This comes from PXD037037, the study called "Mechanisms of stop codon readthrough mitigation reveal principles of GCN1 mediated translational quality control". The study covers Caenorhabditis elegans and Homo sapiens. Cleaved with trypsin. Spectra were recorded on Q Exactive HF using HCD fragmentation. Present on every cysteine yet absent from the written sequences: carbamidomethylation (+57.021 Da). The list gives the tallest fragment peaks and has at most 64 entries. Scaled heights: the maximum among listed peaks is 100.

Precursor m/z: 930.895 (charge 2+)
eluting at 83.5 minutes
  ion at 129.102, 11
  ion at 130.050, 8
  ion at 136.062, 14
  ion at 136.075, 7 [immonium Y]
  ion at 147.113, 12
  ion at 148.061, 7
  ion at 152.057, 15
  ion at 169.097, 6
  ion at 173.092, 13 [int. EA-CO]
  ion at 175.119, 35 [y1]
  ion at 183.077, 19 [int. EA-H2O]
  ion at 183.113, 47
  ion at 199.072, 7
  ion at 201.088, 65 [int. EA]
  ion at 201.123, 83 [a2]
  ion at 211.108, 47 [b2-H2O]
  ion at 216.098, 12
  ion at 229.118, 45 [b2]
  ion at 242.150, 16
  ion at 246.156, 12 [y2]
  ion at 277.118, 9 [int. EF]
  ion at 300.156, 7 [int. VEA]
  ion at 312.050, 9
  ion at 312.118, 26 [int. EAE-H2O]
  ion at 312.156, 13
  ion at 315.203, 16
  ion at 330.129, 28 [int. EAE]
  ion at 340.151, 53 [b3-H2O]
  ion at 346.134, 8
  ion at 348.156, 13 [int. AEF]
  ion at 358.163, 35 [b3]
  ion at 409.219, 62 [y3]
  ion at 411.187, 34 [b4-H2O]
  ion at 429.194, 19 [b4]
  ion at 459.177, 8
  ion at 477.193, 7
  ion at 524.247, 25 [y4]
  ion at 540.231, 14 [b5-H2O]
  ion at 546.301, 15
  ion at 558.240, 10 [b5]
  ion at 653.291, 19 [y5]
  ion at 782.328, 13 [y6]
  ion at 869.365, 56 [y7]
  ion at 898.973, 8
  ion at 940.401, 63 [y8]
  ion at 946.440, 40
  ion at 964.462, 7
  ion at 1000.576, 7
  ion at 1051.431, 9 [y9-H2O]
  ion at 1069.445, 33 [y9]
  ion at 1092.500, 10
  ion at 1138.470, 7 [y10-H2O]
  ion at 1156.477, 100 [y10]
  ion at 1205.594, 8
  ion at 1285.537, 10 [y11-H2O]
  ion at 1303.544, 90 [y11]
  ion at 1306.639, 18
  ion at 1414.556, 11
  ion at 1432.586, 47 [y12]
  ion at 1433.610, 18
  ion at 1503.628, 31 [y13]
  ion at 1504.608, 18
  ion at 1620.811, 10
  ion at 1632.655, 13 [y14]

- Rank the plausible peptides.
  EVEAEFSEASEEDYAR, very high, 99%

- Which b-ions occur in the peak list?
  b2, b3, b4 and b5.

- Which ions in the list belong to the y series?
  y1, y2, y3, y4, y5, y6, y7, y8, y9, y10, y11, y12, y13 and y14.

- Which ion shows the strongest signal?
  The ion y10 gives the peak at m/z 1156.477; it corresponds to the last 10 residues (SEASEEDYAR), charge 1+.

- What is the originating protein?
  Ribosome assembly factor mrt4 (CELE_F10E7.5, Q19302, Caenorhabditis elegans), residues 112 to 127.